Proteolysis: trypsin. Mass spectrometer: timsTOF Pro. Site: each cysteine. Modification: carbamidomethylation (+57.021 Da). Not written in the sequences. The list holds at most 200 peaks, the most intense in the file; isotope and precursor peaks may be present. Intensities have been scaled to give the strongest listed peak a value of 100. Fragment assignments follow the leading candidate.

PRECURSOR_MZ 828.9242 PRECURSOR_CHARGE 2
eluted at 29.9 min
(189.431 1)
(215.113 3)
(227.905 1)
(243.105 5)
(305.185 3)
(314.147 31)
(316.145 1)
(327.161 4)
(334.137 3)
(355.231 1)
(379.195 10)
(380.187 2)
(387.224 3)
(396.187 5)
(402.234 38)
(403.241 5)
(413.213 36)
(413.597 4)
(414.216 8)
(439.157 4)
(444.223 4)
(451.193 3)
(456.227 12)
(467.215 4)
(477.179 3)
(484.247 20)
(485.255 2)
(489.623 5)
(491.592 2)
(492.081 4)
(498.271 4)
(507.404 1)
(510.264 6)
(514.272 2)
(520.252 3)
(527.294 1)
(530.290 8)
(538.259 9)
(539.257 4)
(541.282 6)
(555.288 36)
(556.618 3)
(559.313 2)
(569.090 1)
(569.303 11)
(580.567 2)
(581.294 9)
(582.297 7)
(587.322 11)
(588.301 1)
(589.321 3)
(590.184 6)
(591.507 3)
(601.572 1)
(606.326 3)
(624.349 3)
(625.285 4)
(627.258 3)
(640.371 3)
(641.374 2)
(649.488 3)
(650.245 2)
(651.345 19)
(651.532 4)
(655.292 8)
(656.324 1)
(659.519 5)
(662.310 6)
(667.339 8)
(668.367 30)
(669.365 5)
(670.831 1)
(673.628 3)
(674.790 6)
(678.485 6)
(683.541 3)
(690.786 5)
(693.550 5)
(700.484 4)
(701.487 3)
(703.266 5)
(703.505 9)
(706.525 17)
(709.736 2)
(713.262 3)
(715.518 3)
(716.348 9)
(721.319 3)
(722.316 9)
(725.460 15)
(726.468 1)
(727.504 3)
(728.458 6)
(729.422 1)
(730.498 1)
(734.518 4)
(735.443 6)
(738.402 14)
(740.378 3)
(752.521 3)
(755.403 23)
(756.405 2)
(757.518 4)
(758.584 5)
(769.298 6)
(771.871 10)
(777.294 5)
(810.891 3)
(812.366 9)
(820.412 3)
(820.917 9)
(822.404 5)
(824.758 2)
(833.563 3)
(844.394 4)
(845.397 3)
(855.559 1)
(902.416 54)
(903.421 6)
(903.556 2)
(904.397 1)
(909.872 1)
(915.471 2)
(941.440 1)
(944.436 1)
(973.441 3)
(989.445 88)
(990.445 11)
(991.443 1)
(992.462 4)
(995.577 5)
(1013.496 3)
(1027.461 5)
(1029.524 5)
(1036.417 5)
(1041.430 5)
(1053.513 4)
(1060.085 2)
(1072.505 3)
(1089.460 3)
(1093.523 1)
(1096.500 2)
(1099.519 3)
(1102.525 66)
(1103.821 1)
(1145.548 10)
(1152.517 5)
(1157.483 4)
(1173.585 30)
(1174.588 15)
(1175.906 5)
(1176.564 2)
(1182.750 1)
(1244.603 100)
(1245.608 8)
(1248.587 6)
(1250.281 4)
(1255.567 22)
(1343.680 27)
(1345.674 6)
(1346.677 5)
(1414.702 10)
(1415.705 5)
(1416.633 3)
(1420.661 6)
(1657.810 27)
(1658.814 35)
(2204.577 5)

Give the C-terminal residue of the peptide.
Lysine, written K.

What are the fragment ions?
  1244.603 y13
  989.445 y10
  1102.525 y11
  902.416 y9
  402.234 y4
  555.288 b6
  413.213 b4
  314.147 b3
  668.367 b7
  1173.585 y12
  1343.680 y14
  755.403 b8
  1255.567 b13
  484.247 b5
  651.345 b7-NH3
  1174.588 y12 M+1
  569.303 y6-H2O
  587.322 y6
  990.445 y10 M+1
  1414.702 y15
  538.259 b6-NH3
  716.348 y7
  1245.608 y13 M+1
  414.216 b4 M+1
  530.290 y5
  903.421 y9 M+1
  243.105 b2
  1415.705 y15 M+1
  403.241 y4 M+1
  396.187 b4-NH3
  669.365 b7 M+1
  539.257 b6-NH3 M+1
  467.215 b5-NH3
  640.371 a7
  820.412 p-NH3^2
  305.185 y3
  215.113 a2
  641.374 a7 M+1
  485.255 b5 M+1
  756.405 b8 M+1
  355.231 internal VAAL
  527.294 a6
  991.443 y10 M+2

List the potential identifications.
NQAVAALSGEEGQPSAK [0.90]

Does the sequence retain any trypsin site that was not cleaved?
Missed cleavages: none.